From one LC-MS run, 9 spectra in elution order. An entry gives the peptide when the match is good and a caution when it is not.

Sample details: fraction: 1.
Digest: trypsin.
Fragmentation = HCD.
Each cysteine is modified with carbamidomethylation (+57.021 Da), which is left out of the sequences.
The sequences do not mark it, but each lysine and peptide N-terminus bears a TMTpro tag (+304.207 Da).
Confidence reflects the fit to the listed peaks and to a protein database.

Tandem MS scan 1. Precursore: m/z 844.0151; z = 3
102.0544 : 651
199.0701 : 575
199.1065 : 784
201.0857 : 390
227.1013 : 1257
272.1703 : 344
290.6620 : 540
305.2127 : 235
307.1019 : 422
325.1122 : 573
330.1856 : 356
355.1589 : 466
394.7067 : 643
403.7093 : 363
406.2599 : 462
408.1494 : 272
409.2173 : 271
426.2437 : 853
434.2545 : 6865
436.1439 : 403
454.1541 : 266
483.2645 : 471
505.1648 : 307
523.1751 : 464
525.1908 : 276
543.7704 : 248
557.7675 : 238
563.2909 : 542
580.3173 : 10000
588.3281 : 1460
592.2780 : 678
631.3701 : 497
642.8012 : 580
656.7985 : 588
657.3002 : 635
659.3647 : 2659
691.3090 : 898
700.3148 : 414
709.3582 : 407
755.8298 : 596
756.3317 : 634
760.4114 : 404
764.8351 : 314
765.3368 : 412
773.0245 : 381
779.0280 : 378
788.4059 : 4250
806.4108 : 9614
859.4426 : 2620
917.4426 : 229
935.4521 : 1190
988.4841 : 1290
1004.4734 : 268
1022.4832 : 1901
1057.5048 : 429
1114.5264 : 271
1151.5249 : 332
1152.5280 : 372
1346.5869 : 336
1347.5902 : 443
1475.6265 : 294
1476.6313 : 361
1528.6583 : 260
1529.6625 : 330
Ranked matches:
  EPGAEAES[Phospho]GS[Phospho]ESEPEPGPGPR	almost certain, 98%
Molecular formula: C92[13C]7H155N25[15N]2O46P2
Calculated monoisotopic mass: 2529.0270 Da
Precursor mass error: -1.4 ppm
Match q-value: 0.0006
Order not shown by the fragments: P2-G3, S8-S10, P18-G19, P20-R21
Peak annotations:
272.1703  y2
426.2437  y4
483.2645  y5
580.3173  y6
290.6620  y6²⁺
709.3582  y7
806.4108  y8
403.7093  y8²⁺
935.4521  y9
1022.4832  y10
1151.5249  y11
434.2545  b1
588.3281  b3
659.3647  b4
788.4059  b5
859.4426  b6
988.4841  b7
409.2173  y4-NH3
563.2909  y6-NH3
394.7067  y8-H2O²⁺
917.4426  y9-H2O
1004.4734  y10-H2O
1057.5048  b8-H3PO4
1114.5264  b9-H3PO4
406.2599  a1
631.3701  a4
760.4114  a5
199.1065  internal-EP-CO
201.0857  internal-AE
227.1013  internal-EP
355.1589  internal-PGAE
102.0544  E immonium
305.2127  intact tag
1152.5280  y11 13C

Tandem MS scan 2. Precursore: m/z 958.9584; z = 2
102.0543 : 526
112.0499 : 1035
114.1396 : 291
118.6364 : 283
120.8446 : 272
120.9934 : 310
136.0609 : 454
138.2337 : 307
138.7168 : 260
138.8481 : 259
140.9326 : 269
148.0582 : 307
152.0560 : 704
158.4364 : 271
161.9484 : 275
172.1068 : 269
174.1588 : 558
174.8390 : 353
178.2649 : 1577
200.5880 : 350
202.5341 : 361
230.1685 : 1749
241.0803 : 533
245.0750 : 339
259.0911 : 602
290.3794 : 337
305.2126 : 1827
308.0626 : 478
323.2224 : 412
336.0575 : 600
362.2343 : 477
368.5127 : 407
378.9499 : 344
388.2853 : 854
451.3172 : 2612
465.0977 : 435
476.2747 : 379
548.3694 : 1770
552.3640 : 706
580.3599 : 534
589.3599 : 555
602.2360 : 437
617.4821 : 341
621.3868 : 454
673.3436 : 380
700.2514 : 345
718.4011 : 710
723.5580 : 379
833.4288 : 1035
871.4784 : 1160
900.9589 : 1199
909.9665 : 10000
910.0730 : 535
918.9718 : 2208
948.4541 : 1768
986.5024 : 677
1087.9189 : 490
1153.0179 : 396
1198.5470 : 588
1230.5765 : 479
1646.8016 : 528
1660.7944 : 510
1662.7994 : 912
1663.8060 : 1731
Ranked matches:
  GNLEDDSYS[Phospho]TK	highly likely, 95%
Molecular formula: C66[13C]14H128N15[15N]4O32P
Calculated monoisotopic mass: 1915.9061 Da
Precursor mass error: -2.0 ppm
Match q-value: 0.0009
Order not shown by the fragments: S7-Y8
Peak annotations:
451.3172  y1
552.3640  y2
362.2343  b1
476.2747  b2
589.3599  b3
718.4011  b4
833.4288  b5
948.4541  b6
1198.5470  b8
621.3868  y3-H3PO4
871.4784  y5-H3PO4
986.5024  y6-H3PO4
1230.5765  y8-H3PO4
909.9665  p-H3PO4²⁺
245.0750  internal-ED
102.0543  E immonium
305.2126  intact tag

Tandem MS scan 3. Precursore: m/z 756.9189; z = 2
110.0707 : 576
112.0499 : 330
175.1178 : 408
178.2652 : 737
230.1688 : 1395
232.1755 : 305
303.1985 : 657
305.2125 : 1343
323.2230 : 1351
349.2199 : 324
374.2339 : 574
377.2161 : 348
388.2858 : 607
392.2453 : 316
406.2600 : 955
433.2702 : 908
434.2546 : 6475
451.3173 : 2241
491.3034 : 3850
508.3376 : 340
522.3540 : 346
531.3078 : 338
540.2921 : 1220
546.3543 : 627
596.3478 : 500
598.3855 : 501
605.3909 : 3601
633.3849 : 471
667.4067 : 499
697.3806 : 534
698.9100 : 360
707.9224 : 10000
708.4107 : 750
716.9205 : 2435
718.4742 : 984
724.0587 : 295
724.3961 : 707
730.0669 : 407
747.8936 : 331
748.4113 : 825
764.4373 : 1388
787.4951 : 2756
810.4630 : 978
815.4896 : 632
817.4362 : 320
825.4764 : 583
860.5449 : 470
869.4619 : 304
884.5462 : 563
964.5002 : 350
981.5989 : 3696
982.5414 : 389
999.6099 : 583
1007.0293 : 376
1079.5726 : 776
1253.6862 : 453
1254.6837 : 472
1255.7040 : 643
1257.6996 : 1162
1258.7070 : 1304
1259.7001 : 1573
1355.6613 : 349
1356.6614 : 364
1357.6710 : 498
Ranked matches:
  EPPS[Phospho]LPGK	almost certain, 99%
Molecular formula: C53[13C]14H112N11[15N]4O21P
Calculated monoisotopic mass: 1511.8246 Da
Precursor mass error: -0.9 ppm
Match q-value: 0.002
Order not shown by the fragments: P3-S4
Peak annotations:
451.3173  y1
508.3376  y2
605.3909  y3
718.4742  y4
1079.5726  y7
540.2921  y7²⁺
434.2546  b1
531.3078  b2
787.4951  y5-H3PO4
884.5462  y6-H3PO4
981.5989  y7-H3PO4
491.3034  y7-H3PO4²⁺
697.3806  b4-H3PO4
810.4630  b5-H3PO4
406.2600  a1
707.9224  p-H3PO4²⁺
305.2125  intact tag

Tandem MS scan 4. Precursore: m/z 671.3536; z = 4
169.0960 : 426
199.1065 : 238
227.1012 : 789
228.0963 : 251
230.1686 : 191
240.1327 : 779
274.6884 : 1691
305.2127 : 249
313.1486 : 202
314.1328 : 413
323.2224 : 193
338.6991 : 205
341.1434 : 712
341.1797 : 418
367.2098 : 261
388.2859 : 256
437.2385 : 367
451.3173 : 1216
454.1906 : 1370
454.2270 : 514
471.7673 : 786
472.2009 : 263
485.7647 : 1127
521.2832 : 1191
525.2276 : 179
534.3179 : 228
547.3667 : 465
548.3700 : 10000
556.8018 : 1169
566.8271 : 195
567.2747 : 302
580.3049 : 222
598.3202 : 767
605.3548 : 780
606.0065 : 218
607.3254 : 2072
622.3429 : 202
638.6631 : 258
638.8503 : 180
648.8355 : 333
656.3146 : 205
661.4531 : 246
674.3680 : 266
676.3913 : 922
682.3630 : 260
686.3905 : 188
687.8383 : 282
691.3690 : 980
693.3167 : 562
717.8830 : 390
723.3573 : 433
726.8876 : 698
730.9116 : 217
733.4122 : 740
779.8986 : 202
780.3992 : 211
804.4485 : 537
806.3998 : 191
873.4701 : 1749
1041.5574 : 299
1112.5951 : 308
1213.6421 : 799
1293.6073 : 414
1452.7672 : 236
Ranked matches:
  AASAAGAS[Phospho]PAATPAAPESGTIPK	almost certain, 99%
Molecular formula: C101[13C]14H191N26[15N]4O40P
Calculated monoisotopic mass: 2681.3923 Da
Precursor mass error: -2.6 ppm
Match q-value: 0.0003
Order not shown by the fragments: A1-S3, S8-T12, P13-A15, P16-T20
Peak annotations:
451.3173  y1
548.3700  y2
274.6884  y2²⁺
661.4531  y3
566.8271  y8²⁺
686.3905  y11²⁺
534.3179  b3
605.3548  b4
676.3913  b5
733.4122  b6
804.4485  b7
873.4701  b8-H3PO4
1041.5574  b10-H3PO4
1112.5951  b11-H3PO4
1213.6421  b12-H3PO4
1293.6073  b12-H2O
1452.7672  b15-H3PO4
169.0960  internal-PA
199.1065  internal-TP
227.1012  internal-PE
240.1327  internal-PAA
314.1328  internal-PES
341.1797  internal-PAAT
472.2009  internal-PESGT
305.2127  intact tag

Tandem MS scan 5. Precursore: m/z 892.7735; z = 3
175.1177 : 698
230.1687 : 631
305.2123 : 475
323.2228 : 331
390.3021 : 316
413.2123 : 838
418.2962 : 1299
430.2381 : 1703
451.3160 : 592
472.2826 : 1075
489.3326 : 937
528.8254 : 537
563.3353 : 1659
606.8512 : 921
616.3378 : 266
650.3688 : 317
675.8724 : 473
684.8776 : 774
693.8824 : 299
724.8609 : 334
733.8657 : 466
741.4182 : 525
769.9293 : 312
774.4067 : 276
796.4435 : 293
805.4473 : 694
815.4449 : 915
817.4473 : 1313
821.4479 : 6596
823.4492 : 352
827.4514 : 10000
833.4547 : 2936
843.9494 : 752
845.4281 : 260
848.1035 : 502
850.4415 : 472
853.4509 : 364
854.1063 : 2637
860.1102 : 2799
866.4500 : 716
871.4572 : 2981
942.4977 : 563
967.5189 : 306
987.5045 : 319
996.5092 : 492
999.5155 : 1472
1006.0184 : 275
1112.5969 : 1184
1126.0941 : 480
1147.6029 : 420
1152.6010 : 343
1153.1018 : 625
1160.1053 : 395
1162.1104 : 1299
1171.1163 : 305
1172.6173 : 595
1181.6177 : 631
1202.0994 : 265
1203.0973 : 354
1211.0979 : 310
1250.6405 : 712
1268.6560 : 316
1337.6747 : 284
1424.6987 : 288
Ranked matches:
  LAPSNRLS[Phospho]SSS[Phospho]LGAPSASVPASR	highly likely, 90%
  LAPSNRLSS[Phospho]SS[Phospho]LGAPSASVPASR	less likely, 5%
Localization is not certain.
Molecular formula: C100[13C]7H185N31[15N]2O42P2
Calculated monoisotopic mass: 2675.3006 Da
Precursor mass error: -0.7 ppm
Order not shown by the fragments: P3-R6, S8-S11, S16-A17, S18-V19, P20-S22
Peak annotations (best match):
175.1177  y1
430.2381  y4
616.3378  y6
774.4067  y8
871.4572  y9
942.4977  y10
999.5155  y11
1112.5969  y12
418.2962  b1
489.3326  b2
472.2826  b6²⁺
528.8254  b7²⁺
413.2123  y4-NH3
853.4509  y9-H2O
1181.6177  y13-H3PO4
1268.6560  y14-H3PO4
563.3353  b8-H3PO4²⁺
606.8512  b9-H3PO4²⁺
650.3688  b10-H3PO4²⁺
733.8657  b11-H3PO4²⁺
390.3021  a1
860.1102  p-H3PO4³⁺
305.2123  intact tag

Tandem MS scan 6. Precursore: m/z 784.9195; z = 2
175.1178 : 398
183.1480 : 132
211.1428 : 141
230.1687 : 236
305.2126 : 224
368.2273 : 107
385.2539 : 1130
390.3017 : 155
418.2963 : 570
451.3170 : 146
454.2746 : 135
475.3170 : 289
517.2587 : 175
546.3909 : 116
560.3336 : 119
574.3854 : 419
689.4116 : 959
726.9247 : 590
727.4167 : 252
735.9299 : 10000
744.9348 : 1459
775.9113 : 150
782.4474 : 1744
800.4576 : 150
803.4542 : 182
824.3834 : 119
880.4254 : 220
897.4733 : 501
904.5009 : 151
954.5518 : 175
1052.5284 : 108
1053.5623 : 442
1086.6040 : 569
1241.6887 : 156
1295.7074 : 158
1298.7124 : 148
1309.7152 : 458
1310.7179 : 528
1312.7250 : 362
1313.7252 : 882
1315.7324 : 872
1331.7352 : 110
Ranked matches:
  LGVDNTLS[Phospho]PIR	almost certain, 98%
Molecular formula: C59[13C]7H115N16[15N]2O23P
Calculated monoisotopic mass: 1567.8296 Da
Precursor mass error: -3.3 ppm
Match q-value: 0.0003
Order not shown by the fragments: L7-S8, P9-I10
Peak annotations:
175.1178  y1
385.2539  y3
880.4254  y7
418.2963  b1
475.3170  b2
574.3854  b3
689.4116  b4
803.4542  b5
904.5009  b6
368.2273  y3-NH3
454.2746  y4-H3PO4
782.4474  y7-H3PO4
897.4733  y8-H3PO4
1053.5623  y10-H3PO4
1086.6040  b8-H3PO4
390.3017  a1
546.3909  a3
735.9299  p-H3PO4²⁺
775.9113  p-H2O²⁺
183.1480  internal-PI-CO
211.1428  internal-PI
305.2126  intact tag

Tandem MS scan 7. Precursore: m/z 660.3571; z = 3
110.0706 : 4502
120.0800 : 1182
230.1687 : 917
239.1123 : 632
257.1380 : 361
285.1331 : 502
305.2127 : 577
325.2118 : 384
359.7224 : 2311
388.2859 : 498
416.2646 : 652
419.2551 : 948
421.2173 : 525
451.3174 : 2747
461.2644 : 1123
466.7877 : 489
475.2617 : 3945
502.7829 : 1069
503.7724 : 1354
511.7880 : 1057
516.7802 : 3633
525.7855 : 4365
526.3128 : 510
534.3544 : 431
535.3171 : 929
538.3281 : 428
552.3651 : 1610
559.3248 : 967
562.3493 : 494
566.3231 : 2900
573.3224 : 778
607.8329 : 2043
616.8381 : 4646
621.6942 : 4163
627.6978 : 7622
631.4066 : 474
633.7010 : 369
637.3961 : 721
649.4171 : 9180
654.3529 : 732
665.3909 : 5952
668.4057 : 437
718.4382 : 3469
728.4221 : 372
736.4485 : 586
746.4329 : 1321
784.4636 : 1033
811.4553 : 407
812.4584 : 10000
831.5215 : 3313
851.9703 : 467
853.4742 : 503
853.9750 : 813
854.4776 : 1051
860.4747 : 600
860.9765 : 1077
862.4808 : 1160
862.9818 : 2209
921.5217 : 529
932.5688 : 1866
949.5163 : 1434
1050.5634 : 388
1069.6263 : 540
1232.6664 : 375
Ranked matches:
  NFVFHTLS[Phospho]PTK	highly likely, 95%
Molecular formula: C77[13C]14H142N17[15N]4O25P
Calculated monoisotopic mass: 1978.0574 Da
Precursor mass error: -4.0 ppm
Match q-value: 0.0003
Order not shown by the fragments: L7-S8
Peak annotations:
451.3174  y1
552.3651  y2
649.4171  y3
325.2118  y3²⁺
419.2551  b1
566.3231  b2
665.3909  b3
812.4584  b4
949.5163  b5
475.2617  b5²⁺
1050.5634  b6
525.7855  b6²⁺
534.3544  y2-H2O
631.4066  y3-H2O
718.4382  y4-H3PO4
359.7224  y4-H3PO4²⁺
831.5215  y5-H3PO4
416.2646  y5-H3PO4²⁺
932.5688  y6-H3PO4
466.7877  y6-H3PO4²⁺
1069.6263  y7-H3PO4
535.3171  y7-H3PO4²⁺
516.7802  b6-H2O²⁺
573.3224  b7-H2O²⁺
1232.6664  b8-H3PO4
616.8381  b8-H3PO4²⁺
538.3281  a2
637.3961  a3
784.4636  a4
921.5217  a5
627.6978  p-H3PO4³⁺
654.3529  p-H2O³⁺
239.1123  internal-HT
257.1380  internal-FH-CO
285.1331  internal-FH
110.0706  H immonium
120.0800  F immonium
305.2127  intact tag

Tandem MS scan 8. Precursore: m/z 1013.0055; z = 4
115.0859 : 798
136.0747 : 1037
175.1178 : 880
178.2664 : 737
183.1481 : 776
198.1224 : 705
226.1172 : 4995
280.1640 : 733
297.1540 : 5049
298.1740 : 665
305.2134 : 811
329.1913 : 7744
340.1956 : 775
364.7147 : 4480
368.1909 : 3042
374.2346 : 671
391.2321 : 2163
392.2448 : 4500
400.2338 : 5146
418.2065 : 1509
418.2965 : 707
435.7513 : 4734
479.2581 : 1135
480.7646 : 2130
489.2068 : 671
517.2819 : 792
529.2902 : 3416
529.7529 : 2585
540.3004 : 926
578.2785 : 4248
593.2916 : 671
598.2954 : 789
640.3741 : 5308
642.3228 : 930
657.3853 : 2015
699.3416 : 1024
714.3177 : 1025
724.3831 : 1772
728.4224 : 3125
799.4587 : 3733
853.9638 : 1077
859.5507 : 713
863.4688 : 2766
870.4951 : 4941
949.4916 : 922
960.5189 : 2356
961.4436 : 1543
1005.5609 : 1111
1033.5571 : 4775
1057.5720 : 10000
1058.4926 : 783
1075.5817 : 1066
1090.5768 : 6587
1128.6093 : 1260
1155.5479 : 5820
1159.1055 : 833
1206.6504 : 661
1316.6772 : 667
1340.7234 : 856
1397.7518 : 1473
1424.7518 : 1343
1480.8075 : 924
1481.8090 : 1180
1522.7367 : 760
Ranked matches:
  SPPAAAAYGPPLTPQPS[Phospho]PLSELPQAAPPPGS[Phospho]PTLPGR	about even, 50%
  SPPAAAAYGPPLT[Phospho]PQPSPLSELPQAAPPPGS[Phospho]PTLPGR	less likely, 20%
  SPPAAAAYGPPLTPQPSPLS[Phospho]ELPQAAPPPGS[Phospho]PTLPGR	less likely, 15%
Localization is not certain.
Peak annotations (best match):
175.1178  y1
329.1913  y3
640.3741  y6
961.4436  y9
1058.4926  y10
529.7529  y10²⁺
1155.5479  y11
578.2785  y11²⁺
1522.7367  y15
392.2448  b1
657.3853  b4
728.4224  b5
799.4587  b6
870.4951  b7
1033.5571  b8
1090.5768  b9
863.4688  y9-H3PO4
960.5189  y10-H3PO4
480.7646  y10-H3PO4²⁺
1057.5720  y11-H3PO4
529.2902  y11-H3PO4²⁺
1128.6093  y12-H3PO4
1424.7518  y15-H3PO4
1480.8075  b13-H2O
1005.5609  a8
198.1224  internal-PQ-CO
226.1172  internal-PQ
280.1640  internal-PLS-H2O
297.1540  internal-PQA
298.1740  internal-PLS
368.1909  internal-PQAA
479.2581  internal-PPAAAA
540.3004  internal-PLSEL
136.0747  Y immonium
305.2134  intact tag
1481.8090  b13-H2O 13C

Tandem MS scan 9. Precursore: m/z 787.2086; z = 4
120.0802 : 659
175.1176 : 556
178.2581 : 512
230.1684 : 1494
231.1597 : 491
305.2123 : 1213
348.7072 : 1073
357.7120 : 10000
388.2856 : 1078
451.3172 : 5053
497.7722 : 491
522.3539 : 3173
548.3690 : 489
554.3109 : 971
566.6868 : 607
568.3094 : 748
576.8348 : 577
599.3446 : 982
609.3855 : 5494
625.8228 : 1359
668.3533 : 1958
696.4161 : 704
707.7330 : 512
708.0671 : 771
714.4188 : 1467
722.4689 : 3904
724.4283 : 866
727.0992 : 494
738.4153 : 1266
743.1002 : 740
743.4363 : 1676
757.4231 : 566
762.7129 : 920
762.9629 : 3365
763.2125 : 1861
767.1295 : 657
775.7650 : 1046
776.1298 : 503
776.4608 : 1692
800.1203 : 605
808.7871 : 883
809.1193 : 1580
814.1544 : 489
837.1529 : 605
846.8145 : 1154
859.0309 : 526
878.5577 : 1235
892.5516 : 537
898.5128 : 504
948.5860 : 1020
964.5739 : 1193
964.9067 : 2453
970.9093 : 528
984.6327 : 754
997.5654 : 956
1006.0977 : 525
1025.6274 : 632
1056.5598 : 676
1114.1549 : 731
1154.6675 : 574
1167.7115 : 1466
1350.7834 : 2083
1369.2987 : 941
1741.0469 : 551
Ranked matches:
  RPSS[Phospho]PLIDIKPVEFGVLSAK	highly likely, 95%
Molecular formula: C123[13C]21H241N28[15N]6O40P
Calculated monoisotopic mass: 3144.8134 Da
Precursor mass error: -2.6 ppm
Order not shown by the fragments: P2-S4, P5-I7, I9-K10, P11-V12
Peak annotations:
451.3172  y1
522.3539  y2
609.3855  y3
722.4689  y4
878.5577  y6
1025.6274  y7
1154.6675  y8
1350.7834  y10
948.5860  y12²⁺
1006.0977  y13²⁺
1167.7115  y16²⁺
231.1597  b1²⁺
568.3094  b7²⁺
625.8228  b8²⁺
898.5128  b10²⁺
599.3446  b10³⁺
707.7330  b13³⁺
775.7650  b15³⁺
808.7871  b16³⁺
714.4188  b4-H3PO4
357.7120  b4-H3PO4²⁺
576.8348  b8-H3PO4²⁺
1114.1549  b15-H3PO4²⁺
762.7129  p-H3PO4⁴⁺
984.6327  internal-PLIDIK
120.0802  F immonium
305.2123  intact tag
708.0671  b13³⁺ 13C
809.1193  b16³⁺ 13C